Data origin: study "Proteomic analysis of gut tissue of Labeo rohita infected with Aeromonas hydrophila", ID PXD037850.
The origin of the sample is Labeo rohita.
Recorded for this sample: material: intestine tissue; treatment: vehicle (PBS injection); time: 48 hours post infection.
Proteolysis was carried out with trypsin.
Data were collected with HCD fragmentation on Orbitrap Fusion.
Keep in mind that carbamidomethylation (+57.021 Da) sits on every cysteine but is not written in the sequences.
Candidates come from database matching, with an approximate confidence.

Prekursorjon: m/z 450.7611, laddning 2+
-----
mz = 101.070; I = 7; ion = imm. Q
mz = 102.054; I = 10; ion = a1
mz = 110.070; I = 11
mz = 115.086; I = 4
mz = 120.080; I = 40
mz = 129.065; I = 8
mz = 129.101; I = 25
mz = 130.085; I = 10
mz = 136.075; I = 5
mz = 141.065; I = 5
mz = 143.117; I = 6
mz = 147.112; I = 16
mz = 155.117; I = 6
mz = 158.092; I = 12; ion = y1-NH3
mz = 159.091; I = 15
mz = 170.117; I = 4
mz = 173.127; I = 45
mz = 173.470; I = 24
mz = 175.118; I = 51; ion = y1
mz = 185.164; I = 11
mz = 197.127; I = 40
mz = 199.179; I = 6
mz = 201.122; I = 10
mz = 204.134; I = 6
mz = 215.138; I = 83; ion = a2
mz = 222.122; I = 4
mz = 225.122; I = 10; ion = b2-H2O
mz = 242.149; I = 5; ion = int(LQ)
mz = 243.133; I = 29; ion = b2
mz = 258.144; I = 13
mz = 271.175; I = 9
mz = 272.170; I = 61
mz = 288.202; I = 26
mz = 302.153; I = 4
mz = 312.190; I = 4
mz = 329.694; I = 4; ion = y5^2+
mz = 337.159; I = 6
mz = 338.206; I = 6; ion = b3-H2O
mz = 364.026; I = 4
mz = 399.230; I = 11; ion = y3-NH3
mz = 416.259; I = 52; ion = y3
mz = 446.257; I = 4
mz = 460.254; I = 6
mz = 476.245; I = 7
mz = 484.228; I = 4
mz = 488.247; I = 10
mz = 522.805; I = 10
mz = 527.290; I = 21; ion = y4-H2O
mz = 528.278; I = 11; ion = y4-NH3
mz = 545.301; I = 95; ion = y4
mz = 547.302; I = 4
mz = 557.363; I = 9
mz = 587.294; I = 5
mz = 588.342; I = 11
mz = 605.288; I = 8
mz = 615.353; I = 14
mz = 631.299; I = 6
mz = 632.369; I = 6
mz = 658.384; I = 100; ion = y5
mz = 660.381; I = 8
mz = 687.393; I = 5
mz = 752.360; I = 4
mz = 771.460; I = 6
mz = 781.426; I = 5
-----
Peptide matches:
1. ELLELQR | likely
2. ELLEQLR | unlikely
3. ELLEIQR | unlikely
Neutral mass: 899.508 Da